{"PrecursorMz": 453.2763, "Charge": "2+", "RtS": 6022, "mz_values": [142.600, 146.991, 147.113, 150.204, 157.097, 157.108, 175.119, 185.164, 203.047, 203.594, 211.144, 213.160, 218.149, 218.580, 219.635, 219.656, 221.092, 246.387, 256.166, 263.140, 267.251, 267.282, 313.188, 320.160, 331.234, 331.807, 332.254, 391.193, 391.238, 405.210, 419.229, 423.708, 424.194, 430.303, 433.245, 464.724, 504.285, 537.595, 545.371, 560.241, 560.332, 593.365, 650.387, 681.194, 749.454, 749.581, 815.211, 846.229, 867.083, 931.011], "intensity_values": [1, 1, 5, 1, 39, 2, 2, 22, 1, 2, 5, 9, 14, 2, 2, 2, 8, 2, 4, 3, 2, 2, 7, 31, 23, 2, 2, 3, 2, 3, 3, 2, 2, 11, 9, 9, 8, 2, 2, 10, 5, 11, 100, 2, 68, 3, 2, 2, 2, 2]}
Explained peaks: 147.113 [y1 +K] | 218.149 [y2 +A] | 331.234 [y3 +L] | 430.303 [y4 +V] | 593.365 [y5 +Y] | 650.387 [y6 +G] | 749.454 [y7 +V] | 157.097 [b1 +[+43.0058]-I] | 256.166 [b2 +V] | 313.188 [b3 +G] | 185.164 [internal-VL-28] | 213.160 [internal-VL] | 221.092 [internal-GY] | 263.140 [internal-YV] | 320.160 [internal-VGY] | 419.229 [internal-VGYV] | 433.245 [internal-GYVL]
Candidates, best first:
1. [+43.0058]-IVGYVLAK | 99%
Mods: carbamylation on the N-terminus | Elemental formula: C43H72N10O11 | Theoretical neutral mass: 904.5382 Da | Share of listed intensity explained: 80% | Neutral mass: 904.538 Da | Residues the ladder does not order: none

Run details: Sample source (organism): Homo sapiens. Conditions of this sample: strain: NB4; material: cells; medium: RPMI-1640; method: label-free nanoLC-MS/MS, Q Exactive, Top10 HCD. Proteins were proteolysed with trypsin. Fragmentation was carried out by HCD.